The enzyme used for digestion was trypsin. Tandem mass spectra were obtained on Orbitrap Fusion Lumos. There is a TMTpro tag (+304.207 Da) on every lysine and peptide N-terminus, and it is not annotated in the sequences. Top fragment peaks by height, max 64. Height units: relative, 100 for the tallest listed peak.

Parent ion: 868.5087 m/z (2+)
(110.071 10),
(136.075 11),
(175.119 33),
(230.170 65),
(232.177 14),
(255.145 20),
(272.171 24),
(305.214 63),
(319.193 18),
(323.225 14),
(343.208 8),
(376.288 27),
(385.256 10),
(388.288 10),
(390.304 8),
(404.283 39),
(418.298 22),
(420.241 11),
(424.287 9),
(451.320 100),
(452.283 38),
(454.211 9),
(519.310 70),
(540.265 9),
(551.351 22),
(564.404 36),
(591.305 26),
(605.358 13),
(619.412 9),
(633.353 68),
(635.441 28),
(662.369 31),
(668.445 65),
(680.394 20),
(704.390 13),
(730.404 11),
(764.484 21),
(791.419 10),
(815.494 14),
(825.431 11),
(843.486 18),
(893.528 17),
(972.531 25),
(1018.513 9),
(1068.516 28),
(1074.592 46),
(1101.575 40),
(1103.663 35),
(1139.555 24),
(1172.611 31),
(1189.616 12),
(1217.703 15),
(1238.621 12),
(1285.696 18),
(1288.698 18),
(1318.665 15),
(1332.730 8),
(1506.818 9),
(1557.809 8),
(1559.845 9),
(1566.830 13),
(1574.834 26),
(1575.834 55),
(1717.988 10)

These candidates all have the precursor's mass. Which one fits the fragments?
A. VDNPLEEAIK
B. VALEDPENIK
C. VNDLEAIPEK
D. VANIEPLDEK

VDNPLEEAIK, choice A.

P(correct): 99%
Fragment assignments:
y1 451.320
y2 564.404
y3 635.441
y4 764.484
y5 893.528
y7 1103.663
y8 1217.703
y9 1332.730
b1 404.283
b2 519.310
b3 633.353
b4 730.404
b5 843.486
b6 972.531
b7 1101.575
b8 1172.611
b9 1285.696
a1 376.288
a3 605.358
a5 815.494
internal PLEEA 540.265
cleaved tag 305.214